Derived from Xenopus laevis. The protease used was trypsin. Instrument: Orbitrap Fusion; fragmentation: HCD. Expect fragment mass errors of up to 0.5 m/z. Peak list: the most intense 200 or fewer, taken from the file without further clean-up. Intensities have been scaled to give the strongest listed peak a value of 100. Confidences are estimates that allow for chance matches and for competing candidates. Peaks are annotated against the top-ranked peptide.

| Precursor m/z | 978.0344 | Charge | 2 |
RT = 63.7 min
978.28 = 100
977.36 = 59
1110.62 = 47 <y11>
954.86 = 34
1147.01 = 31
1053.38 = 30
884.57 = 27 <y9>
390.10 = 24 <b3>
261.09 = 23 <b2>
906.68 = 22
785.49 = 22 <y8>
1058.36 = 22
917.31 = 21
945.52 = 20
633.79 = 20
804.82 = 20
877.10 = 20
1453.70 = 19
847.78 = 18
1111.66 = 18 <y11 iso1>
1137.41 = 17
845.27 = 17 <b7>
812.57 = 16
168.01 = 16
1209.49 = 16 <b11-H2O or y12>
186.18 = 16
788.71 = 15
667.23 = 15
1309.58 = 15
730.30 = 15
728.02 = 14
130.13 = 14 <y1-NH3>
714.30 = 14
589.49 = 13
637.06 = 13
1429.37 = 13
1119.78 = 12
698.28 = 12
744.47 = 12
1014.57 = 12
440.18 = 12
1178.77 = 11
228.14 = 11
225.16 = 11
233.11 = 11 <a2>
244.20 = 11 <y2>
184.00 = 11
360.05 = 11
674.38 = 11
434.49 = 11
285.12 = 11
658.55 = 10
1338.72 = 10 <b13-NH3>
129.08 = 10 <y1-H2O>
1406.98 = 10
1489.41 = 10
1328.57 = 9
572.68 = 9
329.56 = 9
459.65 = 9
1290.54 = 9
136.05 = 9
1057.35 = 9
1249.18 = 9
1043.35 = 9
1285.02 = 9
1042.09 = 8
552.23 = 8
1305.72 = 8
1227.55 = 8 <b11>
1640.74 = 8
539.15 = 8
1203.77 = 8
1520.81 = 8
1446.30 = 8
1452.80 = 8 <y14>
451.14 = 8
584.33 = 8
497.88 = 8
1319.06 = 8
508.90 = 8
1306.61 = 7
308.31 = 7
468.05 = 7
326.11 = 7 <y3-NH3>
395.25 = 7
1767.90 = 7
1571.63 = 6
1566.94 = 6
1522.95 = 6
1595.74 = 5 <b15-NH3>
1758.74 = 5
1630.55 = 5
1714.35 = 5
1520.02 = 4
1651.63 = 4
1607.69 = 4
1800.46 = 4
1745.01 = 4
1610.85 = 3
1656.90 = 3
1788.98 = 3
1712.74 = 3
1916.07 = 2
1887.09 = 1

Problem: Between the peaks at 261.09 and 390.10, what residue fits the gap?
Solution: A gap of 129.01 fits glutamate (E), residue mass 129.04.

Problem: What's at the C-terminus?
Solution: Lysine, i.e. K.

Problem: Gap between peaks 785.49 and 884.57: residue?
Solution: Delta = 99.08; match: valine (V) (residue mass 99.07).

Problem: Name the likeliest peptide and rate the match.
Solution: MEEIDQVILVGGATRVPK
Assignment confidence: 0.99

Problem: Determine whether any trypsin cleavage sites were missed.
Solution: Cleavage was missed after R15, for a total of 1.

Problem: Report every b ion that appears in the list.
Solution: b2, b3, b7 and b11.

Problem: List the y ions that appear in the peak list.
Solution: y2, y8, y9, y11 and y14.